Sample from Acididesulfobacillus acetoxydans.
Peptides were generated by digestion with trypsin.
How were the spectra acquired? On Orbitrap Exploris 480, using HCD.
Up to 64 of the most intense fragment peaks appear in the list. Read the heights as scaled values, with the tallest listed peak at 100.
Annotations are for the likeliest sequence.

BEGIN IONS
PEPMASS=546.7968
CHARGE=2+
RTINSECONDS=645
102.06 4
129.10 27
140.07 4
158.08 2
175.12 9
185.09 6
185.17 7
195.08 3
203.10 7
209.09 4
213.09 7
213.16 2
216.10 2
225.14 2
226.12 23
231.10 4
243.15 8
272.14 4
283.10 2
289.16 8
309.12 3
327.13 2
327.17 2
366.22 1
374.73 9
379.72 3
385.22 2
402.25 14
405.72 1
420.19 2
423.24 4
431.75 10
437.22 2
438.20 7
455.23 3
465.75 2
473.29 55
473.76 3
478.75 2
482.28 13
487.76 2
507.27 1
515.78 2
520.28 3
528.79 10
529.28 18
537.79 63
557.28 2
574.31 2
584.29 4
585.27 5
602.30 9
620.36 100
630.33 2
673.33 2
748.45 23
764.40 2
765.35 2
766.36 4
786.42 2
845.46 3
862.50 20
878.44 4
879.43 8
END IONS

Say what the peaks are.
102.06 → a1
175.12 → y1
203.10 → a2
213.09 → b2-H2O
216.10 → internal TN
231.10 → b2
243.15 → internal NK
272.14 → y2-NH3
289.16 → y2
327.13 → b3-H2O
366.22 → y6-NH3^2
374.73 → y6^2
385.22 → y3-NH3
402.25 → y3
423.24 → y7-NH3^2
431.75 → y7^2
455.23 → b4-H2O
473.29 → y4
473.76 → y8-NH3^2
482.28 → y8^2
537.79 → precursor-H2O^2
602.30 → b5-H2O
620.36 → y5
673.33 → b6-H2O
748.45 → y6
786.42 → b7-H2O
845.46 → y7-NH3
862.50 → y7

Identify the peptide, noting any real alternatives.
ETNKFALNR - almost certain, 99%

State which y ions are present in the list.
y1, y2, y3, y4, y5, y6, y7 and y8.

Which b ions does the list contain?
b2.